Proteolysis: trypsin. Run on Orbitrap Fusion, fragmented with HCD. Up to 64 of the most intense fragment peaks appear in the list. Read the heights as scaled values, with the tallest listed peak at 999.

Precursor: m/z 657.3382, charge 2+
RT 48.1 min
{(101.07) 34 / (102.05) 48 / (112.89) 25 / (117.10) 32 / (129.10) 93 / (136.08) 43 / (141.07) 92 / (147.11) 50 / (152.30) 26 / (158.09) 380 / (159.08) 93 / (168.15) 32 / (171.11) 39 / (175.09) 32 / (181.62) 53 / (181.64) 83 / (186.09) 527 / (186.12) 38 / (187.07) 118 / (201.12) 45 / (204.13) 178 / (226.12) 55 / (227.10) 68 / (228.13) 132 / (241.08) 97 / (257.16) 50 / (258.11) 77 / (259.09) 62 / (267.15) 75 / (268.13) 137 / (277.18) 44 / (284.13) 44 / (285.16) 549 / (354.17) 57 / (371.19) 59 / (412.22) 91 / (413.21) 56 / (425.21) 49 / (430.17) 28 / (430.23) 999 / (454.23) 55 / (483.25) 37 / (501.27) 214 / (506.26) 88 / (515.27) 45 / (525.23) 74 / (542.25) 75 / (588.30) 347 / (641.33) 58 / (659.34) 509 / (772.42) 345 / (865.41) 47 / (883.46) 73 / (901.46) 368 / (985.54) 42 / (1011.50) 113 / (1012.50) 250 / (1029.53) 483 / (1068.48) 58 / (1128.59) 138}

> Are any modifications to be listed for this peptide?
None.

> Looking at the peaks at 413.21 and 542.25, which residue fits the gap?
Difference 129.04, in line with glutamate (E) (residue mass 129.04).

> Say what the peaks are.
ion	m/z
y1	147.11
y2	204.13
y4	430.23
y5	501.27
y6	588.30
y7	659.34
y8	772.42
y9	901.46
y10	1029.53
y11	1128.59
b2	186.09
b3	285.16
b4	413.21
b5	542.25
y1-H2O	129.10
y2-H2O	186.12
y4-H2O	412.22
y7-H2O	641.33
y9-H2O	883.46
y10-H2O	1011.50
y10-NH3	1012.50
y10-H2O++	506.26
b3-H2O	267.15
b3-NH3	268.13
b5-NH3	525.23
a2	158.09
a3	257.16
internal AS-H2O	141.07
internal AS	159.08
internal AV	171.11
internal EG	187.07
internal PE	227.10
internal VQ	228.13
internal QE	258.11
internal PEG	284.13
internal QEL	371.19
immonium Q	101.07
immonium E	102.05

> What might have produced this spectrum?
NAVQELASAPEGK (confidence 99%)

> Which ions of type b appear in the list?
b2, b3, b4 and b5.

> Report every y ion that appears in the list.
y1, y2, y4, y5, y6, y7, y8, y9, y10 and y11.

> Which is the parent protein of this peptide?
Protein ILITYHIA (ILA, F4I893), residues 471 to 483 (shared; other genes: 3).